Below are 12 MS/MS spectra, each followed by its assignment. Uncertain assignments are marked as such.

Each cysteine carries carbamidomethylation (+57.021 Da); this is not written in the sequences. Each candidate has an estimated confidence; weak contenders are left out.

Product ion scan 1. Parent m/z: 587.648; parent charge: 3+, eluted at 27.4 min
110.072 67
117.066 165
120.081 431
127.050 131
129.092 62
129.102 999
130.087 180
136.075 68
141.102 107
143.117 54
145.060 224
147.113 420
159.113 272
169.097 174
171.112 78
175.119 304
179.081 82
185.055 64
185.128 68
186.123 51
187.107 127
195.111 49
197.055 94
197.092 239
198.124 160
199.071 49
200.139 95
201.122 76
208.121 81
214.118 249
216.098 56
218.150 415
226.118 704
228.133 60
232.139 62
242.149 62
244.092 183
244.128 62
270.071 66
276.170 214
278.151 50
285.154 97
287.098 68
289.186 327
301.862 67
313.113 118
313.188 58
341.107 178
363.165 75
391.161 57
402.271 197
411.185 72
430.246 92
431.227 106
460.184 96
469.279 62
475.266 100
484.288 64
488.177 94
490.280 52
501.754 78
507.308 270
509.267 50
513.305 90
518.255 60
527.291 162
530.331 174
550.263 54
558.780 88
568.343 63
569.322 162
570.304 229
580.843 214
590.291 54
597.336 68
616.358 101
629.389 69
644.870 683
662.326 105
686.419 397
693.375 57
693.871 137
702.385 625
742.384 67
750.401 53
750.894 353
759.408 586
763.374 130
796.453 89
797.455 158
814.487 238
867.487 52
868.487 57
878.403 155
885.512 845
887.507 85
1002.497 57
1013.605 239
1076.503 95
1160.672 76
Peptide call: GSVNN[Deamidated]GAFKAQGVQLAAK
Confidence: 0.90
Formula: C76H125N23O25 | Calculated mass: 1759.9217 Da | Bonds covered: 16 of 17 | Order not shown by the fragments: G1-S2
Peak assignments: 117.066 = a2 | 120.081 = immonium F | 127.050 = b2-H2O | 129.102 = y1-H2O | 130.087 = y1-NH3 | 145.060 = b2 | 147.113 = y1 | 159.113 = int. SV-CO | 169.097 = int. SV-H2O | 185.128 = int. LA | 186.123 = int. VN-CO | 187.107 = int. SV | 200.139 = y2-H2O | 201.122 = y2-NH3 | 214.118 = int. VN | 218.150 = y2 | 226.118 = b3-H2O | 228.133 = int. VQ | 242.149 = int. QL | 244.092 = int. N[Deamidated]GA | 244.128 = b3 | 276.170 = int. FK | 285.154 = int. QGV | 287.098 = int. NN[Deamidated]G | 289.186 = y3 | 313.188 = int. QLA | 391.161 = int. N[Deamidated]GAF | 402.271 = y4 | 475.266 = int. FKAQ | 507.308 = y10++ | 513.305 = y5-NH3 | 530.331 = y5 | 580.843 = y11++ | 616.358 = y12++ | 629.389 = y6 | 644.870 = y13++ | 686.419 = y7 | 693.871 = y14-NH3++ | 702.385 = y14++ | 750.894 = y15-NH3++ | 759.408 = y15++ | 797.455 = y8-NH3 | 814.487 = y8 | 868.487 = y9-NH3 | 885.512 = y9 | 1013.605 = y10 | 1160.672 = y11

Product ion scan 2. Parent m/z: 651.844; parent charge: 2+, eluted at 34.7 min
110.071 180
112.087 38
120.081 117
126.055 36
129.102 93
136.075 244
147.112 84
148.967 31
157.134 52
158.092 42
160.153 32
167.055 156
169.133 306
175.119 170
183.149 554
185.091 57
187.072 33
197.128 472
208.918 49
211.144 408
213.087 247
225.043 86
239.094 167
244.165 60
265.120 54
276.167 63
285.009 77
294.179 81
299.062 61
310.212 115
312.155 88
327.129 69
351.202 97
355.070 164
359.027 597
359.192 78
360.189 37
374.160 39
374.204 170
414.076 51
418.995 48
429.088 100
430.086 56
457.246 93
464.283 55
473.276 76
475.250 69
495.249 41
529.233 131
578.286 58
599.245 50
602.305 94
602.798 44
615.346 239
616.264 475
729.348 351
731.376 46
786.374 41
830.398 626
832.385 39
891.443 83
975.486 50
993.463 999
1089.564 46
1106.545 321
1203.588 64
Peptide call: VPIYTLSAN[Ammonia-loss]GER
Confidence: 0.35
Peak assignments: 112.087 = immonium R-NH3 | 136.075 = immonium Y | 158.092 = y1-NH3 | 169.133 = a2 | 175.119 = y1 | 183.149 = int. PI-CO | 187.072 = int. GE | 197.128 = b2 | 211.144 = int. PI | 265.120 = int. YT | 310.212 = b3 | 374.204 = int. PIY | 473.276 = b4 | 529.233 = y5 | 599.245 = y6-NH3 | 602.305 = y11++ | 616.264 = y6 | 729.348 = y7 | 830.398 = y8 | 993.463 = y9 | 1106.545 = y10 | 1203.588 = y11

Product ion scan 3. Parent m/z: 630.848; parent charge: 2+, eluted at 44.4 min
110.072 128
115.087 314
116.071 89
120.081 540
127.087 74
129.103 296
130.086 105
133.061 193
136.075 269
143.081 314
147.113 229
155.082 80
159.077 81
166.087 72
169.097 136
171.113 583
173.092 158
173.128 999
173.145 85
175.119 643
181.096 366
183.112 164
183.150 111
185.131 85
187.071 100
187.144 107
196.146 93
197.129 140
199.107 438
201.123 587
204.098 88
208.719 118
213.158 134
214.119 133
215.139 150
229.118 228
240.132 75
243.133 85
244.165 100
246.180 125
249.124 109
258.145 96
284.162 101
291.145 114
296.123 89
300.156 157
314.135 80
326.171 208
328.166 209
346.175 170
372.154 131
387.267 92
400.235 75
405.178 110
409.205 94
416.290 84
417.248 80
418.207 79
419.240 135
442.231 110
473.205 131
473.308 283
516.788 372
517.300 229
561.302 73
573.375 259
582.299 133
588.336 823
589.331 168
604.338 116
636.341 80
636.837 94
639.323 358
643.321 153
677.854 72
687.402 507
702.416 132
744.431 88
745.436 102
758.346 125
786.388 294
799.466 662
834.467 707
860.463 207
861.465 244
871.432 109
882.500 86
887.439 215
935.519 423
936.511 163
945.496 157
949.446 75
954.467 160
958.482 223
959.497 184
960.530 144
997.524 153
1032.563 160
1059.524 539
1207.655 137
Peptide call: LDPTFVN[Deamidated]GGLVK
Confidence: 0.99
Formula: C58H93N13O18 | Calculated mass: 1259.6762 Da | Bonds covered: 9 of 11 | Order not shown by the fragments: L1-D2, G9-L10
Peak assignments: 120.081 = immonium F | 129.103 = y1-H2O | 130.086 = y1-NH3 | 147.113 = y1 | 201.123 = a2 | 229.118 = b2 | 246.180 = y2 | 296.123 = int. DPT-H2O | 314.135 = int. DPT | 326.171 = b3 | 328.166 = int. PTF-H2O | 346.175 = int. PTF | 409.205 = b4-H2O | 416.290 = y4 | 473.308 = y5 | 516.788 = y10++ | 588.336 = y6 | 687.402 = y7 | 834.467 = y8 | 935.519 = y9 | 1032.563 = y10

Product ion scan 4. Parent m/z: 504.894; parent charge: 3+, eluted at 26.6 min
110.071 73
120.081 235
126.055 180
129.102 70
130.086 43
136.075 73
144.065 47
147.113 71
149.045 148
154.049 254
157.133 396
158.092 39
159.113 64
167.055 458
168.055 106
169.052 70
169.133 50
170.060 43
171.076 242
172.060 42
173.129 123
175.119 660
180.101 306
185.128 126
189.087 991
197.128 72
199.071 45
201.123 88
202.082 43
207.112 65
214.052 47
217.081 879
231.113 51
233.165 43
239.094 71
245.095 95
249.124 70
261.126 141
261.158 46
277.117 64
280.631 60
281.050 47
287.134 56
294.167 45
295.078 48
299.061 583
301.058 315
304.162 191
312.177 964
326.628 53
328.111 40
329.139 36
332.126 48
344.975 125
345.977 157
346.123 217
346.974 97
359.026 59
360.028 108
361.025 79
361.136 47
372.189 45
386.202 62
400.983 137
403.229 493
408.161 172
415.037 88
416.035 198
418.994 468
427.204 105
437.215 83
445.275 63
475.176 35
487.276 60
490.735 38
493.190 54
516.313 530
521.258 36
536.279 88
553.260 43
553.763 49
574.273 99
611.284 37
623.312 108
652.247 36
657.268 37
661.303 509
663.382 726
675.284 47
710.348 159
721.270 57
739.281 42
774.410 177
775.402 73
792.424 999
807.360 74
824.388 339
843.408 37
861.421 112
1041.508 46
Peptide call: LM[Dioxidation]MPM[Oxidation]SLSFDHR
Confidence: 0.50
Lower-ranked matches: LMM[Dioxidation]PM[Oxidation]SLSFDHR - 0.35
Peak assignments, taking the likeliest candidate: 110.071 = immonium H | 120.081 = immonium F | 158.092 = y1-NH3 | 175.119 = y1 | 249.124 = a2 | 277.117 = b2 | 294.167 = y2-H2O | 312.177 = y2 | 408.161 = b3 | 427.204 = y3 | 521.258 = y9-CH4SO++ | 553.260 = y9++ | 553.763 = y9++ M+1 | 574.273 = y4 | 652.247 = b5 | 661.303 = y5 | 675.284 = b6-CH4SO | 721.270 = b6-H2O | 739.281 = b6 | 843.408 = y7-H2O | 861.421 = y7 | 1041.508 = y9-CH4SO

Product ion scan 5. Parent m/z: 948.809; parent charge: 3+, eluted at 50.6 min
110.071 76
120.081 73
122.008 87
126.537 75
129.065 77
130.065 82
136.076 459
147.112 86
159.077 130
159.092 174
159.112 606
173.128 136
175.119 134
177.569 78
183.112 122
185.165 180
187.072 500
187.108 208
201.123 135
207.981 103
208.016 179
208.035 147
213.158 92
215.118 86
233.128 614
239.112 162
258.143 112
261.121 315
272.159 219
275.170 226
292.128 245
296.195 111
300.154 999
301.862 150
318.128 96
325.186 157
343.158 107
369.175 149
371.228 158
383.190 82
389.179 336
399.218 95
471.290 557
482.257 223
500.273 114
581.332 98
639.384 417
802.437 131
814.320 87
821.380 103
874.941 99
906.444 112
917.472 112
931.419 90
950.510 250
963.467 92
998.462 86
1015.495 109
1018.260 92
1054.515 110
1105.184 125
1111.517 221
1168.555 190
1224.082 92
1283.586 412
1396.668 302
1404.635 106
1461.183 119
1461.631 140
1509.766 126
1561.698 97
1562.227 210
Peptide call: GELVTVSETYQQILN[Deamidated]NHDYPAPVQK
Confidence: 0.90
Lower-ranked matches: GELVTVSETYQQILNN[Deamidated]HDYPAPVQK - 0.10
Formula: C126H194N32O43 | Calculated mass: 2843.3978 Da | Bonds covered: 16 of 24 | Order not shown by the fragments: G1-E2, V6-E8, T9-Q12, P20-A21, P22-V23
Peak assignments, taking the likeliest candidate: 110.071 = immonium H | 136.076 = immonium Y | 147.112 = y1 | 159.077 = a2 | 159.112 = int. VS-CO | 173.128 = int. VT-CO | 183.112 = int. VT-H2O | 185.165 = int. LV-CO | 187.072 = b2 | 187.108 = int. VS | 201.123 = int. VT | 213.158 = int. LV | 233.128 = int. YP-CO | 258.143 = y2-NH3 | 261.121 = int. YP | 272.159 = a3 | 275.170 = y2 | 292.128 = int. YQ | 300.154 = b3 | 318.128 = int. SET | 325.186 = int. PVQ | 343.158 = int. LN[Deamidated]N | 371.228 = a4 | 399.218 = b4 | 471.290 = y4 | 482.257 = b5-H2O | 500.273 = b5 | 581.332 = b6-H2O | 639.384 = y6 | 802.437 = y7 | 874.941 = y15-NH3++ | 917.472 = y8 | 1015.495 = y17++ | 1054.515 = y9 | 1168.555 = y10 | 1283.586 = y11 | 1396.668 = y12 | 1509.766 = y13

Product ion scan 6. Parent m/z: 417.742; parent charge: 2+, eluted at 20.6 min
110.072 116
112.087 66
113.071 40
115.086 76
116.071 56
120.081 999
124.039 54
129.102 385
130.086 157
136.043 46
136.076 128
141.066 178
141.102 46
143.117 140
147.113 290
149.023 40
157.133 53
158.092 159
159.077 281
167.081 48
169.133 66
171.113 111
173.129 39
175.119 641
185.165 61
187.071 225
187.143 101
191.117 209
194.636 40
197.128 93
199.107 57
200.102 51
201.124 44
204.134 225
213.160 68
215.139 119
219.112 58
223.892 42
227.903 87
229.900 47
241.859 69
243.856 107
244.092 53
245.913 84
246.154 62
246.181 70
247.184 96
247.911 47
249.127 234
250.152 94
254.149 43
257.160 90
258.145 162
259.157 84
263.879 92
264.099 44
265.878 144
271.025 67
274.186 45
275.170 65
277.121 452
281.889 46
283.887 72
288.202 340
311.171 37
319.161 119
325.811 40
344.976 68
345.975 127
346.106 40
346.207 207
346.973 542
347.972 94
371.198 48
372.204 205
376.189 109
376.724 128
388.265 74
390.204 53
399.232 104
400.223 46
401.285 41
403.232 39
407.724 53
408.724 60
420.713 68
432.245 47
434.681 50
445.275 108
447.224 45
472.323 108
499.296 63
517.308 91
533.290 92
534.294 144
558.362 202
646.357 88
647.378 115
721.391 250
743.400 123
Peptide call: IM[Dioxidation]LVAQK
Confidence: 0.90
Formula: C36H67N9O11S | Calculated mass: 833.4681 Da | Bonds covered: 6 of 6 | Order not shown by the fragments: none
Peak assignments: 129.102 = y1-H2O | 130.086 = y1-NH3 | 147.113 = y1 | 249.127 = a2 | 257.160 = y2-H2O | 258.145 = y2-NH3 | 275.170 = y2 | 277.121 = b2 | 346.207 = y3 | 390.204 = b3 | 445.275 = y4 | 558.362 = y5 | 721.391 = y6

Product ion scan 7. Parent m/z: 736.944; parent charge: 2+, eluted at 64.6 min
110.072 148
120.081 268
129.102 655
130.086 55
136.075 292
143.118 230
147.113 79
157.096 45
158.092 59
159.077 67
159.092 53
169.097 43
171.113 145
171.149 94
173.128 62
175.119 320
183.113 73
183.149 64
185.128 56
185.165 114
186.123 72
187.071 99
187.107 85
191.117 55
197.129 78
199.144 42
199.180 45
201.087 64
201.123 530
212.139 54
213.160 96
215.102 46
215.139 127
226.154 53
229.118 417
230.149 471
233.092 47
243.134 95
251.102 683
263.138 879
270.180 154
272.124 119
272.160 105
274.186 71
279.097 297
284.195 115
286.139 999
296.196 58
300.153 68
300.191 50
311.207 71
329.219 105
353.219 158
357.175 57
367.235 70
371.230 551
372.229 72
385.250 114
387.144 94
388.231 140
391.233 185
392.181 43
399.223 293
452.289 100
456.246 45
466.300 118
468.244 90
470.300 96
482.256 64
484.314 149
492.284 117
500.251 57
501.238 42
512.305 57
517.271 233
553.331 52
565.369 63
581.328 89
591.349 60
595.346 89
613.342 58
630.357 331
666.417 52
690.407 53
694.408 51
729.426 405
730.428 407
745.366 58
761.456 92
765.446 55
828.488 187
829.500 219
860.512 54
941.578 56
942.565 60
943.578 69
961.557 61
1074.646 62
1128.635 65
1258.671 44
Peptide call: DLGILTVAVVTKPF
Confidence: 0.99
Formula: C70H117N15O19 | Calculated mass: 1471.8650 Da | Bonds covered: 11 of 13 | Order not shown by the fragments: D1-L2, P13-F14
Peak assignments: 120.081 = immonium F | 201.123 = a2 | 229.118 = b2 | 263.138 = y2 | 270.180 = int. VAV | 272.160 = int. TVA | 284.195 = int. LGI | 286.139 = b3 | 300.191 = int. VVT | 311.207 = int. VTK-H2O | 329.219 = int. VTK | 371.230 = a4 | 372.229 = y7-H2O++ | 391.233 = y3 | 399.223 = b4 | 484.314 = a5 | 492.284 = y4 | 512.305 = b5 | 591.349 = y5 | 595.346 = b6-H2O | 690.407 = y6 | 694.408 = b7-H2O | 761.456 = y7 | 765.446 = b8-H2O | 860.512 = y8 | 961.557 = y9 | 1074.646 = y10

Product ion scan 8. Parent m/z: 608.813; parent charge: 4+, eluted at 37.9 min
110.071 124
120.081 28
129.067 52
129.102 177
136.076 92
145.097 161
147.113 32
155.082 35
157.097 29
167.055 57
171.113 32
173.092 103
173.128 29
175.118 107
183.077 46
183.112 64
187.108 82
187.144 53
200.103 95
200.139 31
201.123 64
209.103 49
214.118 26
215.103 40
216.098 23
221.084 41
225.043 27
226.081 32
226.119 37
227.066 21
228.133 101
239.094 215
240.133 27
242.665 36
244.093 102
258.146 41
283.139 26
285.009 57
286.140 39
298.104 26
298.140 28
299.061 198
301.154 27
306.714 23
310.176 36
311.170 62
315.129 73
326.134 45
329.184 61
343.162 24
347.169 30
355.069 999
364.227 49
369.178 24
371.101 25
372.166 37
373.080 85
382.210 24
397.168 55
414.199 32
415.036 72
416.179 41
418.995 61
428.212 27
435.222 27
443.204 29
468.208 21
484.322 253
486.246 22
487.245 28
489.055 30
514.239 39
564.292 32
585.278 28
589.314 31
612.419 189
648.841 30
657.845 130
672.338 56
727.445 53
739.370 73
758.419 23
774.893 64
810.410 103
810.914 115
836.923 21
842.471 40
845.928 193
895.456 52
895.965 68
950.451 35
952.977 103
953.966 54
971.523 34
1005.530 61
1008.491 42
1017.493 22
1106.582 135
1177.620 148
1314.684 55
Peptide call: AGVTAQ[Deamidated]DVAAVYHAAYDDKPLVR isolated at M+1
Confidence: 0.65
Lower-ranked matches: AGVTAQDVAAAYHVAYDDKPLVR isolated at M+2 - 0.15; AGVTAQDVAAVYHAAYDDKPLVR isolated at M+2 - 0.10
Peak assignments, taking the likeliest candidate: 110.071 = immonium H | 129.067 = b2 | 136.076 = immonium Y | 175.118 = y1 | 200.139 = a3 | 228.133 = b3 | 242.665 = y4++ | 306.714 = y5++ | 311.170 = b4-H2O | 329.184 = b4 | 364.227 = y6++ | 382.210 = b5-H2O | 484.322 = y4 | 612.419 = y5 | 727.445 = y6 | 842.471 = y7 | 1005.530 = y8

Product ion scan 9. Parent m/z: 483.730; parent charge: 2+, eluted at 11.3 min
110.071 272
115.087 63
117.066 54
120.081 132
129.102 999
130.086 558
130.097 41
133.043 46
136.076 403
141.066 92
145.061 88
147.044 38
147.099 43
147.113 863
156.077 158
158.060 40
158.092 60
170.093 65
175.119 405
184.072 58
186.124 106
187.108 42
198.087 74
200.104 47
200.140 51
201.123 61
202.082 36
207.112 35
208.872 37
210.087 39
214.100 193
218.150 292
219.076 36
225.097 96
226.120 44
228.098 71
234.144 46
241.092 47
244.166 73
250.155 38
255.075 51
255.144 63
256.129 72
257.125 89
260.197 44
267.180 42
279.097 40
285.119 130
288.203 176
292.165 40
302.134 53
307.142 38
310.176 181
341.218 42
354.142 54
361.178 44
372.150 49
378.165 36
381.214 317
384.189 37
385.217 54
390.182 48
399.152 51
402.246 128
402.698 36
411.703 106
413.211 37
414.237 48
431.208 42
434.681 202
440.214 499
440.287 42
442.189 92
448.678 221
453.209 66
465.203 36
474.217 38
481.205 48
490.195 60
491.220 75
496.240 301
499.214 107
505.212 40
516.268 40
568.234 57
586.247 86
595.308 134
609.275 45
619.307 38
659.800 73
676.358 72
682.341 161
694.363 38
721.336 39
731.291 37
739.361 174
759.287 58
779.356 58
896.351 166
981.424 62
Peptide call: SGT[Dehydrated]GSVDYAK
Confidence: 0.90
Formula: C41H63N11O16 | Calculated mass: 965.4454 Da | Bonds covered: 9 of 9 | Order not shown by the fragments: none
Peak assignments: 117.066 = a2 | 129.102 = y1-H2O | 130.086 = y1-NH3 | 136.076 = immonium Y | 141.066 = int. GT[Dehydrated] | 145.061 = b2 | 147.113 = y1 | 187.108 = int. SV | 198.087 = int. GT[Dehydrated]G | 200.104 = a3 | 200.140 = y2-H2O | 201.123 = y2-NH3 | 210.087 = b3-H2O | 218.150 = y2 | 228.098 = b3 | 257.125 = a4 | 279.097 = int. DY | 285.119 = b4 | 302.134 = int. SVD | 354.142 = b5-H2O | 361.178 = y7-H2O++ | 372.150 = b5 | 378.165 = int. VDY | 381.214 = y3 | 402.698 = y8-H2O++ | 411.703 = y8++ | 431.208 = y9-H2O++ | 440.214 = y9++ | 453.209 = b6-H2O | 496.240 = y4 | 568.234 = b7-H2O | 586.247 = b7 | 595.308 = y5 | 682.341 = y6 | 739.361 = y7

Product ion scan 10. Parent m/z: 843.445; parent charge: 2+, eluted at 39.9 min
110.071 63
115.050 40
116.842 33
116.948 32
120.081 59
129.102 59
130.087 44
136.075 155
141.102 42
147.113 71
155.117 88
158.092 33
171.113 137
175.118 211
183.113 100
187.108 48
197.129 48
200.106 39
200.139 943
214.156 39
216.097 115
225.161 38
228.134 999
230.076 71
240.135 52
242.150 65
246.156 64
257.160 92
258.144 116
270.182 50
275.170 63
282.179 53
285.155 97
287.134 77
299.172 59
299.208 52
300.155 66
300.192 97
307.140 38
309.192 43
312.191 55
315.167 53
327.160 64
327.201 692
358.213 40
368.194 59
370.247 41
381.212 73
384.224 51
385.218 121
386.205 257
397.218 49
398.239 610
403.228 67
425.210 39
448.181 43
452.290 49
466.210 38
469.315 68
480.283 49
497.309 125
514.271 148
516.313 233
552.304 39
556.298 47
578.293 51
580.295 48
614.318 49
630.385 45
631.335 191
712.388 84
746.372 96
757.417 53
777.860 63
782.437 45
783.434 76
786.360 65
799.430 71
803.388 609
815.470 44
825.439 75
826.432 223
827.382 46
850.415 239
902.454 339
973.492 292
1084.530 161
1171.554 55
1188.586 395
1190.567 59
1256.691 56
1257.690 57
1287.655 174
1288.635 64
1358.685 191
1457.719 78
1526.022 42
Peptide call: NIVAVSQAVGDDLQQK isolated at M+1
Confidence: 0.99
Formula: C71H121N21O26 | Calculated mass: 1683.8792 Da | Bonds covered: 13 of 15 | Order not shown by the fragments: N1-I2, S6-Q7
Peak assignments: 129.102 = y1-H2O | 130.087 = y1-NH3 | 147.113 = y1 | 171.113 = int. VA | 187.108 = int. VS | 200.139 = a2 | 214.156 = int. LQ-CO | 216.097 = int. SQ | 228.134 = b2 | 242.150 = int. LQ | 257.160 = y2-H2O | 258.144 = y2-NH3 | 270.182 = int. VAV | 275.170 = y2 | 287.134 = int. SQA | 299.172 = int. QAV | 299.208 = a3 | 309.192 = b3-H2O | 315.167 = int. VSQ | 327.201 = b3 | 381.212 = b4-NH3 | 385.218 = y3-H2O | 386.205 = y3-NH3 | 398.239 = b4 | 403.228 = y3 | 469.315 = a5 | 480.283 = b5-NH3 | 497.309 = b5 | 516.313 = y4 | 614.318 = y5-NH3 | 631.335 = y5 | 712.388 = b7 | 746.372 = y6 | 783.434 = b8 | 786.360 = y7-NH3 | 803.388 = y7 | 902.454 = y8 | 973.492 = y9 | 1084.530 = y10-NH3 | 1171.554 = y11-NH3 | 1188.586 = y11 | 1287.655 = y12 | 1358.685 = y13

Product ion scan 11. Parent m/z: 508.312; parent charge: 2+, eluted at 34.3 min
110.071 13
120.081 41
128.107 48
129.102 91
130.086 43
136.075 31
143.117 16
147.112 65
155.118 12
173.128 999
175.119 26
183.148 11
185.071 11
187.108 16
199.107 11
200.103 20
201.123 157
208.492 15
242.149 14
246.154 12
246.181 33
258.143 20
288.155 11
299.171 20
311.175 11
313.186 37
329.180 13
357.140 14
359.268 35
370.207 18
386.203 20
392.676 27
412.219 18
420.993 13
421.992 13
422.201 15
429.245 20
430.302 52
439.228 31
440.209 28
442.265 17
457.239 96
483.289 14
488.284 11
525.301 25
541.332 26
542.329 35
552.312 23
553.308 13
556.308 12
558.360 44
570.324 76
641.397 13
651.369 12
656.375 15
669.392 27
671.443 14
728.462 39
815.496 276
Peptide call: TVSGIQALVK
Confidence: 0.99
Formula: C45H82N12O14 | Calculated mass: 1014.6073 Da | Bonds covered: 8 of 9 | Order not shown by the fragments: T1-V2
Peak assignments: 129.102 = y1-H2O | 130.086 = y1-NH3 | 147.112 = y1 | 173.128 = a2 | 187.108 = int. VS | 200.103 = int. QA | 201.123 = b2 | 242.149 = int. IQ | 246.181 = y2 | 258.143 = int. SGI | 288.155 = b3 | 299.171 = int. GIQ | 313.186 = int. IQA | 359.268 = y3 | 370.207 = int. GIQA | 386.203 = int. SGIQ | 430.302 = y4 | 541.332 = y5-NH3 | 558.360 = y5 | 671.443 = y6 | 728.462 = y7 | 815.496 = y8

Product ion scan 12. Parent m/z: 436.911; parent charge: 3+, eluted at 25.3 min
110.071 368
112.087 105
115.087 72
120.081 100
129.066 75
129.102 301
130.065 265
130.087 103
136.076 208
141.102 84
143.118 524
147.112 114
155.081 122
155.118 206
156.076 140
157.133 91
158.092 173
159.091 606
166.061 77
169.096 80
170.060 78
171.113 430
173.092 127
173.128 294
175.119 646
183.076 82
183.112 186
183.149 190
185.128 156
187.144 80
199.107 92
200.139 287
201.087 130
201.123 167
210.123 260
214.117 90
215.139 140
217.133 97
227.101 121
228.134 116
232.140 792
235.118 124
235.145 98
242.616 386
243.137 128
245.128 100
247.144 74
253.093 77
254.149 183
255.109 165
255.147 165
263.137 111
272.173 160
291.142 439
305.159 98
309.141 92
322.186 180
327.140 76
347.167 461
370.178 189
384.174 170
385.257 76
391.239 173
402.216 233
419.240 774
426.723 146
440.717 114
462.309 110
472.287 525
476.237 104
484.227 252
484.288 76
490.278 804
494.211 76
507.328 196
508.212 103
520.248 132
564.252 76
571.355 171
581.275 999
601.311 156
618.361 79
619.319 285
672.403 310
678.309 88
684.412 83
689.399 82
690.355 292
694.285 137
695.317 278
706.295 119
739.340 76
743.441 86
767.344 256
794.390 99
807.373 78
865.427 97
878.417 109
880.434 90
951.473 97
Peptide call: KVYVQAEAPFR isolated at M+1
Confidence: 0.99
Formula: C61H94N16O16 | Calculated mass: 1306.7034 Da | Bonds covered: 6 of 10 | Order not shown by the fragments: K1-Q5
Peak assignments: 112.087 = immonium R-NH3 | 120.081 = immonium F | 136.076 = immonium Y | 158.092 = y1-NH3 | 175.119 = y1 | 210.123 = y3++ | 305.159 = y2-NH3 | 322.186 = y2 | 402.216 = y3-NH3 | 419.240 = y3 | 472.287 = b4-H2O | 490.278 = y4 | 601.311 = y5-H2O | 618.361 = b5 | 619.319 = y5 | 689.399 = b6 | 690.355 = y6

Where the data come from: Proteolytic enzyme: trypsin. These are HCD spectra acquired on Q Exactive.